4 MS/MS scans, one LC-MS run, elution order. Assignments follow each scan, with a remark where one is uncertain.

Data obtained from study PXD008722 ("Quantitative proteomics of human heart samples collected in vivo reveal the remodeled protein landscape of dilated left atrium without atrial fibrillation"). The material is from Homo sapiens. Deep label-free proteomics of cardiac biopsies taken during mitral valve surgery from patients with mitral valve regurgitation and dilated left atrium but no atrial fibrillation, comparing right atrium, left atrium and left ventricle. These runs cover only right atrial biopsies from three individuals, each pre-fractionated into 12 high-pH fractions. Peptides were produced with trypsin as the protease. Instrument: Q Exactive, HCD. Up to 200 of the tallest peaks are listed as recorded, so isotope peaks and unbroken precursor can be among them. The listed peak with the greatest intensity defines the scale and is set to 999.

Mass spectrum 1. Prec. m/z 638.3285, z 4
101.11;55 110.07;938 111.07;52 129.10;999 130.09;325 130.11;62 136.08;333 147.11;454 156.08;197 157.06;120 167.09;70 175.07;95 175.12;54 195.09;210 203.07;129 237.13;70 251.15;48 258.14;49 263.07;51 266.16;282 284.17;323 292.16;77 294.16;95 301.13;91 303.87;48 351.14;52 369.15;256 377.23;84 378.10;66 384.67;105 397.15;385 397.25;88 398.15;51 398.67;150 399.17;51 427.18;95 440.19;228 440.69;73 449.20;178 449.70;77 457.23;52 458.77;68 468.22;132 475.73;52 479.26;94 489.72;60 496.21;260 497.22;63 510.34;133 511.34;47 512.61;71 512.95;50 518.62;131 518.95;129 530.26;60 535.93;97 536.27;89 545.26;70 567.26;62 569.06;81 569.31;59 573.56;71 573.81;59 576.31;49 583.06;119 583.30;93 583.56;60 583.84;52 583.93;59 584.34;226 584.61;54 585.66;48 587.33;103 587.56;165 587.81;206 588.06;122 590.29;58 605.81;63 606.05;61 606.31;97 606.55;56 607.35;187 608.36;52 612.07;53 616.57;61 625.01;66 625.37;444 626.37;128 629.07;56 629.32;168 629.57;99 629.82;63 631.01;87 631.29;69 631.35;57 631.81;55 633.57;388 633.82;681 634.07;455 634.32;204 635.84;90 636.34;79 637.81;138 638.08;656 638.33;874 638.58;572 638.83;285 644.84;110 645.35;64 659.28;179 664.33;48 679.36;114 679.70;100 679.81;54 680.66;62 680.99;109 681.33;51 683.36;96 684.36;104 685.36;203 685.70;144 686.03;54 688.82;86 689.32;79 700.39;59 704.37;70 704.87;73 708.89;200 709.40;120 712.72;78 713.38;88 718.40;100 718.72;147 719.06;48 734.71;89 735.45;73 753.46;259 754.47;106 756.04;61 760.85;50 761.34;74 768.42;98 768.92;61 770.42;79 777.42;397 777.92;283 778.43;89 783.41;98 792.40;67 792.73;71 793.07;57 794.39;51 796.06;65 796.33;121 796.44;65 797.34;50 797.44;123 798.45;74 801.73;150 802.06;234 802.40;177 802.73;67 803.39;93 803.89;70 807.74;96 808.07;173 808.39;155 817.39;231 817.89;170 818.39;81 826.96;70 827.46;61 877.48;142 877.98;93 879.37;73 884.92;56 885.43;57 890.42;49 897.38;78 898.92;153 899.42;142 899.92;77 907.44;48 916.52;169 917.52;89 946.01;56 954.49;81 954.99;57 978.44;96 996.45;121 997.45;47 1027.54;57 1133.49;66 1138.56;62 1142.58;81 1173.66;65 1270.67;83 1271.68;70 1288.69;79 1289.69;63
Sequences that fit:
1. SDGHVYHTVHKDSGLYKDLLHK selected as M+1: near certain
Calculated mass: 2548.2823 Da | Precursor neutral mass: 2549.285 Da (M+1 peak)
Labelled peaks:
  147.11 y_1
  284.17 y_2
  397.25 y_3
  510.34 y_4
  625.37 y_5
  753.46 y_6
  377.23 y_6 2+
  916.52 y_7
  458.77 y_7 2+
  1173.66 y_10
  587.33 y_10 2+
  1288.69 y_11
  644.84 y_11 2+
  708.89 y_12 2+
  777.42 y_13 2+
  518.62 y_13 3+
  826.96 y_14 2+
  877.48 y_15 2+
  946.01 y_16 2+
  631.01 y_16 3+
  1027.54 y_17 2+
  685.36 y_17 3+
  587.56 y_20 4+
  203.07 b_2
  397.15 b_4
  496.21 b_5
  659.28 b_6
  796.33 b_7
  398.67 b_7 2+
  897.38 b_8
  449.20 b_8 2+
  996.45 b_9
  567.26 b_10 2+
  688.82 b_12 2+
  760.85 b_14 2+
  817.39 b_15 2+
  545.26 b_15 3+
  898.92 b_16 2+
  680.66 b_18 3+
  756.04 b_20 3+
  801.73 b_21 3+
  129.10 y_1-H2O
  130.09 y_1-NH3
  266.16 y_2-H2O
  607.35 y_5-H2O
  735.45 y_6-H2O
  1270.67 y_11-H2O
  635.84 y_11-H2O 2+
  700.39 y_12-NH3 2+
  768.42 y_13-H2O 2+
  879.37 b_8-H2O
  440.19 b_8-H2O 2+
  978.44 b_9-H2O
  489.72 b_9-H2O 2+
  679.81 b_12-H2O 2+
  175.07 a_2
  369.15 a_4
  468.22 a_5
  633.57 prec-H2O 4+
  633.82 prec-NH3 4+
  638.08 prec 4+
  167.09 GH-CO internal
  195.09 GH internal
  237.13 HV internal
  251.15 LH internal
  258.14 SGL internal
  292.16 YK internal
  294.16 GHV internal
  301.13 YH internal
  479.26 DLLH internal
  101.11 imm K
  110.07 imm H
  136.08 imm Y
  111.07 imm H 13C
  130.11 y_1-H2O 13C
  398.15 b_4 13C
  399.17 b_7 2+ 13C
  440.69 b_8-H2O 2+ 13C
  449.70 b_8 2+ 13C
  497.22 b_5 13C
  511.34 y_4 13C
  518.95 y_13 3+ 13C
  587.81 y_20 4+ 13C
  588.06 y_20 4+ 13C2
  608.36 y_5-H2O 13C
  626.37 y_5 13C
  631.35 y_16 3+ 13C
  634.07 prec-NH3 4+ 13C
  634.32 prec-NH3 4+ 13C2
  636.34 y_11-H2O 2+ 13C
  638.33 prec 4+ 13C
  638.58 prec 4+ 13C2
  638.83 prec 4+ 13C3
  645.35 y_11 2+ 13C
  680.99 b_18 3+ 13C
  681.33 b_18 3+ 13C2
  685.70 y_17 3+ 13C
  686.03 y_17 3+ 13C2
  689.32 b_12 2+ 13C
  709.40 y_12 2+ 13C
  754.47 y_6 13C
  768.92 y_13-H2O 2+ 13C
  777.92 y_13 2+ 13C
  778.43 y_13 2+ 13C2
  797.34 b_7 13C
  802.06 b_21 3+ 13C
  802.40 b_21 3+ 13C2
  802.73 b_21 3+ 13C3
  817.89 b_15 2+ 13C
  818.39 b_15 2+ 13C2
  827.46 y_14 2+ 13C
  877.98 y_15 2+ 13C
  899.42 b_16 2+ 13C
  899.92 b_16 2+ 13C2
  917.52 y_7 13C
  997.45 b_9 13C
  1271.68 y_11-H2O 13C
  1289.69 y_11 13C

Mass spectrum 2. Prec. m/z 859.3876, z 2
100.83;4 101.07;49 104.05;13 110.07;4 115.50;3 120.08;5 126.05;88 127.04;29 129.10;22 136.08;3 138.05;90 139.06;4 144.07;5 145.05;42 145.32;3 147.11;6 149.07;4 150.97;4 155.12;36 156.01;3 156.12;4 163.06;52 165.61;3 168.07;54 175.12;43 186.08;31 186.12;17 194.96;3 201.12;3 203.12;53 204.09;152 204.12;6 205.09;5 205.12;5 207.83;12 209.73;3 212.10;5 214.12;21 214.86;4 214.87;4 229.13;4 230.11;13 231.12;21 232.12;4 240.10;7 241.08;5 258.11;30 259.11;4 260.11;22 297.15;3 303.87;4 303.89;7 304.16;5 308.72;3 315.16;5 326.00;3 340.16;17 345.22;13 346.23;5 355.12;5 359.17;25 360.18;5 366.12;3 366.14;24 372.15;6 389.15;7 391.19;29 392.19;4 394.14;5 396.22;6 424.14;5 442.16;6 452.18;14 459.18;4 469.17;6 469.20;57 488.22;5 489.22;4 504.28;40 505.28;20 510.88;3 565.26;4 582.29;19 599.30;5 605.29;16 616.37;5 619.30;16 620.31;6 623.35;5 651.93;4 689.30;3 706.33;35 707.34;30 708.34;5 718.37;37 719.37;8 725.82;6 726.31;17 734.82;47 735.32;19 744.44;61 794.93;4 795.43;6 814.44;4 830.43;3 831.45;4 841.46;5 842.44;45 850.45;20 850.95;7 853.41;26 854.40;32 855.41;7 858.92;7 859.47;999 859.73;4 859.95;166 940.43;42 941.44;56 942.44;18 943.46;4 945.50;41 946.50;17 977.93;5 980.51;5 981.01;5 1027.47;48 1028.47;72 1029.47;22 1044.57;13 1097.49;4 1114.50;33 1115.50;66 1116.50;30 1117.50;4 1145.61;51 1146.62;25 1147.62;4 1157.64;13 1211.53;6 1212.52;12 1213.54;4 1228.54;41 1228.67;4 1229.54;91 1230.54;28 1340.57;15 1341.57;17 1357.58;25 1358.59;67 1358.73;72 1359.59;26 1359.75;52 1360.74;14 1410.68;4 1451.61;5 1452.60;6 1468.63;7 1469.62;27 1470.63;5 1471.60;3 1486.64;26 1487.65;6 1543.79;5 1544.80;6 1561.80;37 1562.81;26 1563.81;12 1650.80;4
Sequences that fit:
1. VMQENSSSFSDLSER selected as M+2: likely
2. VMQEN[Deamidated]SSSFSDLSER selected as M+1: long shot
The 1 Da shift has two readings: isotope or deamidation.
Precursor neutral mass: 1716.761 Da (M+2 peak)
Labelled peaks, taking the likeliest candidate:
  175.12 y_1
  304.16 y_2
  391.19 y_3
  504.28 y_4
  619.30 y_5
  706.33 y_6
  853.41 y_7
  940.43 y_8
  1027.47 y_9
  1114.50 y_10
  1228.54 y_11
  1357.58 y_12
  231.12 b_2
  359.17 b_3
  488.22 b_4
  689.30 b_6
  1468.63 y_13-NH3
  203.12 a_2
  372.15 QEN internal
  389.15 MQE internal
  459.18 QENS internal
  101.07 imm Q
  104.05 imm M
  120.08 imm F
  204.12 a_2 13C
  232.12 b_2 13C
  360.18 b_3 13C
  392.19 y_3 13C
  505.28 y_4 13C
  620.31 y_5 13C
  707.34 y_6 13C
  708.34 y_6 13C2
  854.40 y_7 13C
  855.41 y_7 13C2
  941.44 y_8 13C
  942.44 y_8 13C2
  1028.47 y_9 13C
  1029.47 y_9 13C2
  1115.50 y_10 13C
  1116.50 y_10 13C2
  1117.50 y_10 13C3
  1229.54 y_11 13C
  1230.54 y_11 13C2
  1358.59 y_12 13C
  1359.59 y_12 13C2
  1469.62 y_13-NH3 13C
  1470.63 y_13-NH3 13C2

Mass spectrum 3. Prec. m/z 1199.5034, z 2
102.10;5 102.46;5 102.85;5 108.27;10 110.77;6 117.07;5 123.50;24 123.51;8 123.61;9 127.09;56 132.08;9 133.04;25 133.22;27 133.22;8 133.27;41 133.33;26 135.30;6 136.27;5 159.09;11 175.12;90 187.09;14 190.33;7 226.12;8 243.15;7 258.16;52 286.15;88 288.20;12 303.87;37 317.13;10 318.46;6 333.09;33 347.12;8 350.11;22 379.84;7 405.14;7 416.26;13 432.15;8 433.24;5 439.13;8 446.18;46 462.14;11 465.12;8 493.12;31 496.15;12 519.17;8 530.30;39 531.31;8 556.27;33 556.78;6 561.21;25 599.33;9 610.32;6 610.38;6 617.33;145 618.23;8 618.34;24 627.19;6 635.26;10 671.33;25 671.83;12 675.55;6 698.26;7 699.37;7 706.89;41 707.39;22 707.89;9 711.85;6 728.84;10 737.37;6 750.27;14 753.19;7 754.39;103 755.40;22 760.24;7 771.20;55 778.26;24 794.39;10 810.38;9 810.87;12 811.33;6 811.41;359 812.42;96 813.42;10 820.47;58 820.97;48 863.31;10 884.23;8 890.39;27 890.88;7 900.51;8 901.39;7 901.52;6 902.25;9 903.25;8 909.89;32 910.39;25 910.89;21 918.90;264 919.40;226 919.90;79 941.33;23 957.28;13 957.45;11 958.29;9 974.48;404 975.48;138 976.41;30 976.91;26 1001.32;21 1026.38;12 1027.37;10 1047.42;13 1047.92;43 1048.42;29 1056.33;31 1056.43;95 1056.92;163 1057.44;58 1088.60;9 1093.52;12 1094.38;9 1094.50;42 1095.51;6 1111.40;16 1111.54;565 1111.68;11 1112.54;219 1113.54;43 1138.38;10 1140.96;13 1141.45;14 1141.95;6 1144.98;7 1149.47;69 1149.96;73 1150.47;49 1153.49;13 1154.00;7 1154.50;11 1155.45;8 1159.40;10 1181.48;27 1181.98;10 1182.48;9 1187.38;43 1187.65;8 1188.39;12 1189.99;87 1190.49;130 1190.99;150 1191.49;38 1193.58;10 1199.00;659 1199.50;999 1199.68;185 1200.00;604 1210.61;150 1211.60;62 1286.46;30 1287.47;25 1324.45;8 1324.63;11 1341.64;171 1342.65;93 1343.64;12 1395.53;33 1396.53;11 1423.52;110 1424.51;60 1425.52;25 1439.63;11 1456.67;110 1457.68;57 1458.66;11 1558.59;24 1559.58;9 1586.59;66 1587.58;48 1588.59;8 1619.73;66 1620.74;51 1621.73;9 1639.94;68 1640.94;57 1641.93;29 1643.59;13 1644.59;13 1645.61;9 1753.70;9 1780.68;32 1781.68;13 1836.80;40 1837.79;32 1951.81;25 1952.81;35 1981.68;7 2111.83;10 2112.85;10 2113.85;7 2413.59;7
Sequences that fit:
1. VWC[Carbamidomethyl]DGC[Carbamidomethyl]YDMVHYGHSNQLR selected as M+1: near certain
Calculated mass: 2395.9885 Da | Precursor neutral mass: 2396.992 Da (M+1 peak)
Labelled peaks:
  175.12 y_1
  288.20 y_2
  416.26 y_3
  530.30 y_4
  617.33 y_5
  754.39 y_6
  811.41 y_7
  974.48 y_8
  1111.54 y_9
  556.27 y_9 2+
  1210.61 y_10
  1341.64 y_11
  671.33 y_11 2+
  1456.67 y_12
  728.84 y_12 2+
  1619.73 y_13
  810.38 y_13 2+
  890.39 y_14 2+
  1836.80 y_15
  918.90 y_15 2+
  1951.81 y_16
  976.41 y_16 2+
  2111.83 y_17
  1056.43 y_17 2+
  1149.47 y_18 2+
  286.15 b_2
  446.18 b_3
  561.21 b_4
  618.23 b_5
  778.26 b_6
  941.33 b_7
  1187.38 b_9
  1286.46 b_10
  1423.52 b_11
  1586.59 b_12
  1643.59 b_13
  599.33 y_5-H2O
  737.37 y_6-NH3
  794.39 y_7-NH3
  957.45 y_8-NH3
  1093.52 y_9-H2O
  1094.50 y_9-NH3
  1193.58 y_10-NH3
  1324.63 y_11-NH3
  1439.63 y_12-NH3
  909.89 y_15-H2O 2+
  1047.42 y_17-H2O 2+
  1047.92 y_17-NH3 2+
  1140.96 y_18-NH3 2+
  258.16 a_2
  750.27 a_6
  1159.40 a_9
  1395.53 a_11
  1558.59 a_12
  1189.99 prec-H2O 2+
  1199.00 prec 2+
  333.09 C[Carbamidomethyl]DG internal
  347.12 WC[Carbamidomethyl] internal
  439.13 C[Carbamidomethyl]YD internal
  462.14 WC[Carbamidomethyl]D internal
  493.12 C[Carbamidomethyl]DGC[Carbamidomethyl] internal
  496.15 DGC[Carbamidomethyl]Y internal
  519.17 WC[Carbamidomethyl]DG internal
  133.04 imm C(cam)
  159.09 imm W
  531.31 y_4 13C
  556.78 y_9 2+ 13C
  618.34 y_5 13C
  671.83 y_11 2+ 13C
  755.40 y_6 13C
  810.87 y_13 2+ 13C
  812.42 y_7 13C
  813.42 y_7 13C2
  910.39 y_15-H2O 2+ 13C
  910.89 y_15-H2O 2+ 13C2
  919.40 y_15 2+ 13C
  919.90 y_15 2+ 13C2
  975.48 y_8 13C
  976.91 y_16 2+ 13C
  1048.42 y_17-NH3 2+ 13C
  1056.92 y_17 2+ 13C
  1095.51 y_9-NH3 13C
  1112.54 y_9 13C
  1113.54 y_9 13C2
  1141.45 y_18-NH3 2+ 13C
  1141.95 y_18-NH3 2+ 13C2
  1149.96 y_18 2+ 13C
  1150.47 y_18 2+ 13C2
  1188.39 b_9 13C
  1190.49 prec-H2O 2+ 13C
  1190.99 prec-H2O 2+ 13C2
  1191.49 prec-H2O 2+ 13C3
  1199.50 prec 2+ 13C
  1200.00 prec 2+ 13C2
  1211.60 y_10 13C
  1287.47 b_10 13C
  1342.65 y_11 13C
  1343.64 y_11 13C2
  1396.53 a_11 13C
  1457.68 y_12 13C
  1559.58 a_12 13C
  1587.58 b_12 13C
  1588.59 b_12 13C2
  1620.74 y_13 13C
  1621.73 y_13 13C2
  1644.59 b_13 13C
  1837.79 y_15 13C
  1952.81 y_16 13C
  2112.85 y_17 13C
  2113.85 y_17 13C2

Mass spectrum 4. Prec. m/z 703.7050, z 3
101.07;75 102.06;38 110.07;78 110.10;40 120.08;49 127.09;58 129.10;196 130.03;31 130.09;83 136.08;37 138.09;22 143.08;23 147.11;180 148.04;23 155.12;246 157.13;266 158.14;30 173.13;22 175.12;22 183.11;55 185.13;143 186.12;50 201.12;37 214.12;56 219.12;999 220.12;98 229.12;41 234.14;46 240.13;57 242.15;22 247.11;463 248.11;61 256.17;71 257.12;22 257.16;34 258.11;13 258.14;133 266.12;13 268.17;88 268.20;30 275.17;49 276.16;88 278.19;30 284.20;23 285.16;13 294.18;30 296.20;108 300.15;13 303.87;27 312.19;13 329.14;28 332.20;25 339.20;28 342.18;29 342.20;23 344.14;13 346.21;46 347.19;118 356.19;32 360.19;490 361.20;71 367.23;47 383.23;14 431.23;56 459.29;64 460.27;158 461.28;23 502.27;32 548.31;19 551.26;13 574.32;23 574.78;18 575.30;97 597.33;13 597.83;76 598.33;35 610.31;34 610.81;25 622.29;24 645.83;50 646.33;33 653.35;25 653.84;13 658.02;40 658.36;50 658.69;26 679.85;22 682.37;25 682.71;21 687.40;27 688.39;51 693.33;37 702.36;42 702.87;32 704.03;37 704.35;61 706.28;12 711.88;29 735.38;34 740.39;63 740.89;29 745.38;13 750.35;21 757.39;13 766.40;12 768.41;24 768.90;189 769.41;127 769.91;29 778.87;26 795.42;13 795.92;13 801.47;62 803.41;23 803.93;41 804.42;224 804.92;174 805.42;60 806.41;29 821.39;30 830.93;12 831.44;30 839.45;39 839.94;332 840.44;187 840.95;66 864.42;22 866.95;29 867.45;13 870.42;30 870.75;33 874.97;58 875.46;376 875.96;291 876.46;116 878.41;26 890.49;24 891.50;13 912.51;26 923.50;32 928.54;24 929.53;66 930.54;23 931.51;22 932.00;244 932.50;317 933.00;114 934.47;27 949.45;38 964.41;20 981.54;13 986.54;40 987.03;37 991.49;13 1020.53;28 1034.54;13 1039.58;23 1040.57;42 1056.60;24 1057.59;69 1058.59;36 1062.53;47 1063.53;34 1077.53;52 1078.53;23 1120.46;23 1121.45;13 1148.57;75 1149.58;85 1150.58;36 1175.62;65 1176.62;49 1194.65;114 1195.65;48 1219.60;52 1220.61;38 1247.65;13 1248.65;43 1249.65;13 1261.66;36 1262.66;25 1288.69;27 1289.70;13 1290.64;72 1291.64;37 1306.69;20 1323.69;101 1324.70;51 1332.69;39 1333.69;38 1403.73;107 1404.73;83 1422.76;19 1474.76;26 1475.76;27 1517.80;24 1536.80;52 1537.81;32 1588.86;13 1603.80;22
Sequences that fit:
1. M[Oxidation]VLAAAGGVEHQQLLDLAQ[Deamidated]K: likely
Precursor neutral mass: 2108.093 Da
Labelled peaks:
  147.11 y_1
  276.16 y_2
  347.19 y_3
  460.27 y_4
  575.30 y_5
  688.39 y_6
  801.47 y_7
  929.53 y_8
  1057.59 y_9
  1194.65 y_10
  597.83 y_10 2+
  1323.69 y_11
  1422.76 y_12
  711.88 y_12 2+
  740.39 y_13 2+
  1536.80 y_14
  768.90 y_14 2+
  804.42 y_15 2+
  839.94 y_16 2+
  875.46 y_17 2+
  932.00 y_18 2+
  981.54 y_19 2+
  247.11 b_2
  360.19 b_3
  431.23 b_4
  502.27 b_5
  129.10 y_1-H2O
  130.09 y_1-NH3
  258.14 y_2-H2O
  912.51 y_8-NH3
  1039.58 y_9-H2O
  1040.57 y_9-NH3
  653.35 y_11-H2O 2+
  795.42 y_15-H2O 2+
  830.93 y_16-H2O 2+
  831.44 y_16-NH3 2+
  866.95 y_17-NH3 2+
  923.50 y_18-NH3 2+
  183.11 b_2-CH4SO
  296.20 b_3-CH4SO
  342.18 b_3-H2O
  367.23 b_4-CH4SO
  768.41 b_9-H2O
  219.12 a_2
  332.20 a_3
  682.37 prec-CH4SO 3+
  143.08 AA internal
  157.13 LA-CO internal
  185.13 LA internal
  201.12 VE-CO internal
  214.12 AAA internal
  229.12 VE internal
  242.15 QL internal
  256.17 LAA internal
  257.12 QQ internal
  266.12 HQ internal
  284.20 VLA internal
  285.16 AGGV internal
  300.15 DLA internal
  342.20 LLD internal
  101.07 imm Q
  102.06 imm E
  110.07 imm H
  158.14 LA-CO internal 13C
  220.12 a_2 13C
  248.11 b_2 13C
  361.20 b_3 13C
  461.28 y_4 13C
  598.33 y_10 2+ 13C
  682.71 prec-CH4SO 3+ 13C
  740.89 y_13 2+ 13C
  769.41 y_14 2+ 13C
  769.91 y_14 2+ 13C2
  795.92 y_15-H2O 2+ 13C
  804.92 y_15 2+ 13C
  805.42 y_15 2+ 13C2
  840.44 y_16 2+ 13C
  840.95 y_16 2+ 13C2
  867.45 y_17-NH3 2+ 13C
  875.96 y_17 2+ 13C
  876.46 y_17 2+ 13C2
  930.54 y_8 13C
  932.50 y_18 2+ 13C
  933.00 y_18 2+ 13C2
  1058.59 y_9 13C
  1195.65 y_10 13C
  1324.70 y_11 13C
  1537.81 y_14 13C